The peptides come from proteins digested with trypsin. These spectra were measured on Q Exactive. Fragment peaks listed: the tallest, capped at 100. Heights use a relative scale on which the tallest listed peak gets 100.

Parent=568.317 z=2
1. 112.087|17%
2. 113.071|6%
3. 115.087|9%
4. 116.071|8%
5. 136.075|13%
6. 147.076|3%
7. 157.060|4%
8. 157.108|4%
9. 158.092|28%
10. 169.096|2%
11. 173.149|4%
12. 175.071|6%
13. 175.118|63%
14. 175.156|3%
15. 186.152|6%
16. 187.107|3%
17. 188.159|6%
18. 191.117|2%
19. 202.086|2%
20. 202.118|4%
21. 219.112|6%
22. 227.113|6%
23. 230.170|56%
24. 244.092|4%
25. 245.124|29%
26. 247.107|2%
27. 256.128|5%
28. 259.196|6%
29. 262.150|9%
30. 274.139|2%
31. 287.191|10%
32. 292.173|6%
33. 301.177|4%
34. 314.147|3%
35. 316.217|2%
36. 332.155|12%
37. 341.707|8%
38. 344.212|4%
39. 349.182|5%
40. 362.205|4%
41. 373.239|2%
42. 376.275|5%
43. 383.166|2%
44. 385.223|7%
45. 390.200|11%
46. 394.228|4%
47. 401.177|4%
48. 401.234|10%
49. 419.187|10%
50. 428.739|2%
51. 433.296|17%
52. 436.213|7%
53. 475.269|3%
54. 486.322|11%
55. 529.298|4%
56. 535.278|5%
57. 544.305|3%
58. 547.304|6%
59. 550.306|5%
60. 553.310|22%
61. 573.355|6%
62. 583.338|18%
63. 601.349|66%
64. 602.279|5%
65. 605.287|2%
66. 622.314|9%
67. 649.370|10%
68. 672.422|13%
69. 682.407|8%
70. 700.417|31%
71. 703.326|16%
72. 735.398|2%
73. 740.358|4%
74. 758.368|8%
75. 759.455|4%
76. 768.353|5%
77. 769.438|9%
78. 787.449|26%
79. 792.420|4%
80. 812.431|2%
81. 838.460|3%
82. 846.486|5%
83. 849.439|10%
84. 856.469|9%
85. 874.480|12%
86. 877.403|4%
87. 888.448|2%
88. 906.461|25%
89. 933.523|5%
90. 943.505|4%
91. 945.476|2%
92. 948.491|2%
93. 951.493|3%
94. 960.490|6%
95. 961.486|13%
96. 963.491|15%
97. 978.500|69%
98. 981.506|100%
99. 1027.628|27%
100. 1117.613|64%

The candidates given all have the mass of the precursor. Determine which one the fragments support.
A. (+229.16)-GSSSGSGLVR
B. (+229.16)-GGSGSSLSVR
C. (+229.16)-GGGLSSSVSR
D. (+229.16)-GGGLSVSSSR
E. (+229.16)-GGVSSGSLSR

Chosen: D ((+229.16)-GGGLSVSSSR). Matched b and y ions: 3 for A, 5 for B, 12 for C, 16 for D and 7 for E.

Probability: 99%
Interpreted peaks:
y1	175.118
y2	262.150
y3	349.182
y4	436.213
y5	535.278
y6	622.314
y7	735.398
y8	792.420
y9	849.439
b1	287.191
b2	344.212
b3	401.234
b5	601.349
b6	700.417
b7	787.449
b8	874.480
y1-H2O	157.108
y1-NH3	158.092
y2-NH3	245.124
y3-NH3	332.155
y4-NH3	419.187
y6-NH3	605.287
b5-H2O	583.338
b6-H2O	682.407
b7-H2O	769.438
b8-H2O	856.469
b9-H2O	943.505
a1	259.196
a2	316.217
a3	373.239
a5	573.355
a6	672.422
a7	759.455
a8	846.486
SVS-H2O internal	256.128
SVS internal	274.139
immonium R-NH3	112.087
whole tag	230.170